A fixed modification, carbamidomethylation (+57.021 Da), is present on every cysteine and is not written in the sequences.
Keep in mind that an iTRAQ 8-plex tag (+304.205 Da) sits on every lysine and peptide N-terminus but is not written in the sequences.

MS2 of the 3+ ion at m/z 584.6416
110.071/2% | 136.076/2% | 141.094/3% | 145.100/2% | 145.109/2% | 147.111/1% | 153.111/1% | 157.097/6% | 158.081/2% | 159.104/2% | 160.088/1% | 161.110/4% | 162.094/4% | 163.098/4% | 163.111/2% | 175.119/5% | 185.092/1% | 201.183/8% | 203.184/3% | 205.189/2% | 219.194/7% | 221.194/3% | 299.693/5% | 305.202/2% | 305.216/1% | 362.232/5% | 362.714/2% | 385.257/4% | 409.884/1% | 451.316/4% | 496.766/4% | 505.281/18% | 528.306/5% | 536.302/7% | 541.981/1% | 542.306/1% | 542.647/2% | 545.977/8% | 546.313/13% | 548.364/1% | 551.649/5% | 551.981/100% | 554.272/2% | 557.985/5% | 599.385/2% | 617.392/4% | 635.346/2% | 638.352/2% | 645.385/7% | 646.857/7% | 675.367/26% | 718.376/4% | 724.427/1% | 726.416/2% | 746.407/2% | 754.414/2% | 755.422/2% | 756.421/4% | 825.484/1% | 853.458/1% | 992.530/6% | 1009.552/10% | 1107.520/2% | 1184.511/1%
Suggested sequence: GPSVPSTGS[Phospho]GRPLR
Confidence in the match: 0.95
Chemical formula: C64[13C]7H123N23[15N]O25P
Calculated mass: 1750.9034 Da
Error: -0.2 ppm
Share of listed intensity explained: 57%
Observed mass: 1750.903 Da
Stretches of unproven order: P2-S3, P5-S9, G10-R11, P12-L13
Marked peaks:
ion	m/z
int. PS-CO	157.10
y1	175.12
int. PS	185.09
y5 2+	299.69
tag ion	305.22
b1	362.23
y7-H3PO4 2+	362.71
y3	385.26
y10-H3PO4 2+	505.28
b3-H2O	528.31
b3	546.31
parent-H3PO4 3+	551.98
y10 2+	554.27
a4	617.39
b11-H3PO4 2+	635.35
b4	645.39
y13-H3PO4 2+	646.86
b5-H2O	724.43
y8-H3PO4	825.48
y10-H3PO4	1009.55
y10	1107.52

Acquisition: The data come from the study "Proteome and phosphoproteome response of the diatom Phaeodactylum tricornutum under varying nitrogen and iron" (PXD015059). Origin (species): Phaeodactylum tricornutum. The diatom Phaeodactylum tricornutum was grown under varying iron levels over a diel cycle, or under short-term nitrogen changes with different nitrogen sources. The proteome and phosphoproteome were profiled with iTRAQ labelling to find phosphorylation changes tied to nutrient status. The sample: material: cells; fraction: fraction 2. Recorded on LTQ Orbitrap Velos.